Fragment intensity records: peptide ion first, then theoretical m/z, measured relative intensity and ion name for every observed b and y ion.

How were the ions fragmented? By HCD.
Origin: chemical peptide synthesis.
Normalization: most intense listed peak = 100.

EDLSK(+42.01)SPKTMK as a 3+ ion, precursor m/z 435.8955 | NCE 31
147.11 21 y1
245.08 7 b2
278.15 7 y2
302.68 6 y5²⁺
346.19 21 y6²⁺
379.20 16 y3
431.25 41 y7²⁺
474.76 100 y8²⁺
507.30 7 y4
531.30 15 y9²⁺
588.82 4 y10²⁺
604.35 46 y5
691.38 71 y6
861.49 7 y7
948.52 12 y8

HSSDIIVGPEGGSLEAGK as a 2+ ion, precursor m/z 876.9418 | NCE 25
147.11 3 y1
204.13 9 y2
225.10 28 b2
275.17 12 y3
312.13 1 b3
404.21 7 y4
427.16 17 b4
540.24 40 b5
604.33 2 y6
653.33 47 b6
661.35 2 y7
718.37 10 y8
752.39 69 b7
808.41 2 y17²⁺
809.42 21 b8
944.47 26 y10
1001.49 100 y11
1035.51 6 b10
1100.56 59 y12
1213.64 32 y13
1326.73 12 y14
1349.67 2 b14
1478.71 9 b15
1528.79 24 y16
1549.75 8 b16
1606.77 2 b17
1615.82 8 y17

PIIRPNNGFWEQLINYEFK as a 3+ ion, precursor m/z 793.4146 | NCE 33
147.11 15 y1
211.14 16 b2
294.18 35 y2
324.23 3 b3
403.24 8 b7²⁺
423.22 11 y3
431.75 42 b8²⁺
480.33 15 b4
505.28 11 b9²⁺
586.29 23 y4
598.32 15 b10²⁺
662.84 18 b11²⁺
691.42 5 b6
700.33 43 y5
726.87 12 b12²⁺
783.41 6 b13²⁺
805.47 8 b7
813.41 49 y6
862.49 45 b8
926.50 34 y7
1009.56 100 b9
1054.56 23 y8
1084.55 5 y17²⁺
1183.60 20 y9
1195.64 25 b10
1324.68 16 b11
1369.68 12 y10
1452.74 6 b12

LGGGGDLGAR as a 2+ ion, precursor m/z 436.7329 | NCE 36
171.11 21 b2
175.12 20 y1
228.13 3 b3
246.16 2 y2
303.18 18 y3
416.26 64 y4
457.20 3 b6
531.29 6 y5
588.31 7 y6
645.33 10 y7
702.35 33 y8
759.37 100 y9

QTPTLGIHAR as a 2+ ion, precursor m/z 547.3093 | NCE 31
175.12 5 y1
230.11 13 b2
246.16 4 y2
333.71 4 y6²⁺
383.21 11 y3
384.23 3 y7²⁺
432.76 49 y8²⁺
483.28 4 y9²⁺
496.30 5 y4
553.32 37 y5
666.40 20 y6
767.45 13 y7
864.51 100 y8
965.55 2 y9